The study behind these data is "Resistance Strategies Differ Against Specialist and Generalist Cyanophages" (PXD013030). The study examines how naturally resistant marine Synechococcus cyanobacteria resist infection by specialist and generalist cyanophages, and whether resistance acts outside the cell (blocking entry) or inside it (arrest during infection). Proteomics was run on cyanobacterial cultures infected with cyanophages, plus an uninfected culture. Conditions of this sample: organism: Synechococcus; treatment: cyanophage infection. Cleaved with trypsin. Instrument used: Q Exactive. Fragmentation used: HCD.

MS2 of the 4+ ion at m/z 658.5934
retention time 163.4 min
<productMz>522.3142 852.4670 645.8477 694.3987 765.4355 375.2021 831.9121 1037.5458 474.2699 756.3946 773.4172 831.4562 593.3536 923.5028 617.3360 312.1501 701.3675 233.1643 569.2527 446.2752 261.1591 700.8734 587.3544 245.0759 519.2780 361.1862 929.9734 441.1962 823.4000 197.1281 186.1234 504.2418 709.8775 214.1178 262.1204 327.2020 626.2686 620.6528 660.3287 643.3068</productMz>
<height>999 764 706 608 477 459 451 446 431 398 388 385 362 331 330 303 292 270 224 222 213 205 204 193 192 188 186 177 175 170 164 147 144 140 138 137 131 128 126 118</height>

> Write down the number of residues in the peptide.
It contains 25 residues.

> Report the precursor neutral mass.
Applying (m/z − 1.00728) × 4 yields 2630.344 Da.

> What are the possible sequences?
IFNVLGEPVDEQGPVNASATAPIHR (99%)

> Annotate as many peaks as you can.
522.3142 = y4; 593.3536 = y5; 694.3987 = y6; 765.4355 = y7; 852.4670 = y8; 923.5028 = y9; 1037.5458 = y10; 519.2780 = y10 2+; 617.3360 = y12 2+; 645.8477 = y13 2+; 709.8775 = y14 2+; 831.9121 = y16 2+; 929.9734 = y18 2+; 261.1591 = b2; 375.2021 = b3; 474.2699 = b4; 587.3544 = b5; 773.4172 = b7; 700.8734 = y14-H2O 2+; 701.3675 = y14-NH3 2+; 823.4000 = y16-NH3 2+; 756.3946 = b7-NH3; 233.1643 = a2; 446.2752 = a4; 186.1234 = NV-CO internal; 197.1281 = PV internal; 214.1178 = NV internal; 245.0759 = DE internal; 262.1204 = FN internal; 327.2020 = NVL internal; 361.1862 = FNV internal; 441.1962 = EPVD internal; 569.2527 = PVDEQ internal

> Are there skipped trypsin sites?
Missed cleavages: none.

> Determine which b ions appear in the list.
b2, b3, b4, b5 and b7.

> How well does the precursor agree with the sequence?
The error is -0.3 ppm, given a calculated m/z of 658.5936.